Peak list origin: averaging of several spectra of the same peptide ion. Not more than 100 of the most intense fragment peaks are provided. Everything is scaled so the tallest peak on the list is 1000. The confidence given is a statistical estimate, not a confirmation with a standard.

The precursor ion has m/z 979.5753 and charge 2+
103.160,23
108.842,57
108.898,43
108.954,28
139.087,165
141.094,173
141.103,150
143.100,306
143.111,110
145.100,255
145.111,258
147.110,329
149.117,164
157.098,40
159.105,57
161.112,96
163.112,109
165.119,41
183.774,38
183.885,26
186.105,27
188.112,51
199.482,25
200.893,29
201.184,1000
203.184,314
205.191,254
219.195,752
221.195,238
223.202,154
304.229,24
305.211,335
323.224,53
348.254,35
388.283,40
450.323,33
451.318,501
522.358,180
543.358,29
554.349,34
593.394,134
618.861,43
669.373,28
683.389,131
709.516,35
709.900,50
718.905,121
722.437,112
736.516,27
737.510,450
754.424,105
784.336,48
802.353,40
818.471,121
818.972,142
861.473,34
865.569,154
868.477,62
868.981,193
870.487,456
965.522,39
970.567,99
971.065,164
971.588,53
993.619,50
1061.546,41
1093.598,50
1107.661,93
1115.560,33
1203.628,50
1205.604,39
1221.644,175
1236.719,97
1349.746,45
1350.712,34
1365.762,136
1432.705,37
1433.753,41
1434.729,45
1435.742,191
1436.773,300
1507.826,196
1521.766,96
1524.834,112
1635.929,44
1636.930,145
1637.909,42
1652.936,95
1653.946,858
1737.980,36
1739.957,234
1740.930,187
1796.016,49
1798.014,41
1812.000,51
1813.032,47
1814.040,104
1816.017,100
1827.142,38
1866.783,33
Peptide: [iTRAQ8plex]-K[iTRAQ8plex]QQNEEAAK[iTRAQ8plex] - very strong, 99%
Modifications: an iTRAQ 8-plex tag on the N-terminus, an iTRAQ 8-plex tag on K1 and an iTRAQ 8-plex tag on K9 | Monoisotopic mass: 1957.1361 Da | Order not fixed by the main ion series: none
Ion assignments: 305.211 is tag ion, 451.318 is y1+, 522.358 is y2+, 554.349 is b4++, 593.394 is y3+, 618.861 is b5++, 683.389 is b6++, 709.516 is a1+, 709.900 is b7-H2O++, 718.905 is b7++, 722.437 is y4+, 737.510 is b1+, 754.424 is b8++, 865.569 is b2+, 965.522 is y6+, 970.567 is prec-H2O++, 971.065 is prec-NH3++, 993.619 is b3+, 1093.598 is y7+, 1107.661 is b4+, 1203.628 is y8-H2O+, 1221.644 is y8+, 1236.719 is b5+, 1365.762 is b6+, 1436.773 is b7+, 1507.826 is b8+

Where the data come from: Organism: Escherichia coli. Fragmentation mode: HCD.